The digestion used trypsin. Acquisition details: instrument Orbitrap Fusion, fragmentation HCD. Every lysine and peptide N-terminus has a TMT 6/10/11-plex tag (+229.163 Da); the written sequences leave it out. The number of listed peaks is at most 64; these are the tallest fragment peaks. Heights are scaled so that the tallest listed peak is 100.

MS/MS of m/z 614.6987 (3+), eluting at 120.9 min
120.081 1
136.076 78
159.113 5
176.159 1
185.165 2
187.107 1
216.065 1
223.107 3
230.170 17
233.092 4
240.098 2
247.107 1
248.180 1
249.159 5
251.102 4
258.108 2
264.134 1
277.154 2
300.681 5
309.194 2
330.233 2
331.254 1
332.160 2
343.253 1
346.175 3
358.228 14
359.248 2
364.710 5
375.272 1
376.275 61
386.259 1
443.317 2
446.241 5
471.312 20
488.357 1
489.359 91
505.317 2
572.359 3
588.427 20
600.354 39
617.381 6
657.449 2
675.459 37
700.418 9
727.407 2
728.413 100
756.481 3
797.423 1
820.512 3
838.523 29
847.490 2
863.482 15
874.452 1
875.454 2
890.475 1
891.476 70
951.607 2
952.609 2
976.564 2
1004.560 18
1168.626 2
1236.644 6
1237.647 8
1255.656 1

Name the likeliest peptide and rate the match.
QLEQYIYSVIK (0.99)

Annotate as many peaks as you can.
728.41: b4
489.36: y2
136.08: immonium Y
891.48: b5
376.28: y1
600.35: b3
675.46: y4
838.52: y5
588.43: y3
471.31: b2
1004.56: b6
230.17: intact tag
863.48: a5
358.23: b1
700.42: a4
1237.65: b8-H2O M+1
1236.64: b8-H2O
249.16: int YI-CO
159.11: int SV-CO
251.10: int YS
233.09: int YS-H2O
223.11: int YS-CO
820.51: y5-H2O
572.36: a3
330.23: a1
277.15: int YI
952.61: y6 M+1
976.56: a6
951.61: y6
443.32: a2
240.10: int EQ-H2O
657.45: y4-H2O
875.45: b5-NH3 M+1
359.25: y1-NH3
258.11: int EQ
874.45: b5-NH3
187.11: int SV